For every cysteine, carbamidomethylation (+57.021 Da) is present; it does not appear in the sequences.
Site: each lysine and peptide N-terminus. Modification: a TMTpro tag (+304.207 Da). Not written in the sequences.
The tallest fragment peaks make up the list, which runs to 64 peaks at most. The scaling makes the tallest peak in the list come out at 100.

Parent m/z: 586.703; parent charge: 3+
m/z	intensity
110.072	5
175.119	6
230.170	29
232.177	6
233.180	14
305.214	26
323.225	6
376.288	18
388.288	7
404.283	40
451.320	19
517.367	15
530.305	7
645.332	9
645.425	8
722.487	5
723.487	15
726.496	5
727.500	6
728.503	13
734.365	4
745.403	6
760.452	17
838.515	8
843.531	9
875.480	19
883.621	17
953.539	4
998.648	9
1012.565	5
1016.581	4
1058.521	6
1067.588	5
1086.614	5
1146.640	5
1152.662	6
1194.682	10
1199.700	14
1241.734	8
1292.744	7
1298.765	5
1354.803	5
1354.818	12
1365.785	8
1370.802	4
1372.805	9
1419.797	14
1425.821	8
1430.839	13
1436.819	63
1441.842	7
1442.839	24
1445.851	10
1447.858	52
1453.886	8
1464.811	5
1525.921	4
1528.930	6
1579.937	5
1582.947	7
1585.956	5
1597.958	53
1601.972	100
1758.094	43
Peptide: VLQDDKK (0.99)
Modified residues: only the fixed ones | Formula: C60[13C]21H139N13[15N]6O22 | Theoretical neutral mass: 1757.0869 Da | Share of listed intensity explained: 28% | Cleavages seen: 6 of 6 | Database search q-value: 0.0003 | Protein's organism: Python bivittatus | Order not shown by the fragments: none
Peak identities:
110.072	5	unknown
175.119	6	unknown
230.170	29	unknown
232.177	6	unknown
233.180	14	unknown
305.214	26	whole tag
323.225	6	unknown
376.288	18	a1+
388.288	7	unknown
404.283	40	b1+
451.320	19	y1+
517.367	15	b2+
530.305	7	unknown
645.332	9	unknown
645.425	8	b3+
722.487	5	unknown
723.487	15	unknown
726.496	5	unknown
727.500	6	unknown
728.503	13	unknown
734.365	4	unknown
745.403	6	unknown
760.452	17	b4+
838.515	8	unknown
843.531	9	unknown
875.480	19	b5+
883.621	17	y2+
953.539	4	unknown
998.648	9	y3+
1012.565	5	unknown
1016.581	4	unknown
1058.521	6	unknown
1067.588	5	unknown
1086.614	5	unknown
1146.640	5	unknown
1152.662	6	unknown
1194.682	10	unknown
1199.700	14	unknown
1241.734	8	y5+
1292.744	7	unknown
1298.765	5	unknown
1354.803	5	unknown
1354.818	12	y6+
1365.785	8	unknown
1370.802	4	unknown
1372.805	9	unknown
1419.797	14	unknown
1425.821	8	unknown
1430.839	13	unknown
1436.819	63	unknown
1441.842	7	unknown
1442.839	24	unknown
1445.851	10	unknown
1447.858	52	unknown
1453.886	8	unknown
1464.811	5	unknown
1525.921	4	unknown
1528.930	6	unknown
1579.937	5	unknown
1582.947	7	unknown
1585.956	5	unknown
1597.958	53	unknown
1601.972	100	unknown
1758.094	43	parent+

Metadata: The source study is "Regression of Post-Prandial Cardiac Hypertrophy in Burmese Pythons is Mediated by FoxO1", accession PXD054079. The sample material stems from Python bivittatus. Recorded for this sample: material: heart ventricle tissue; mixed: pooled feeding timepoints (TMT multiplex). Digestion protease: trypsin. The measurements were made on Q Exactive HF-X. Multiply charged fragments may be listed at their singly charged m/z, since the data were charge-deconvoluted.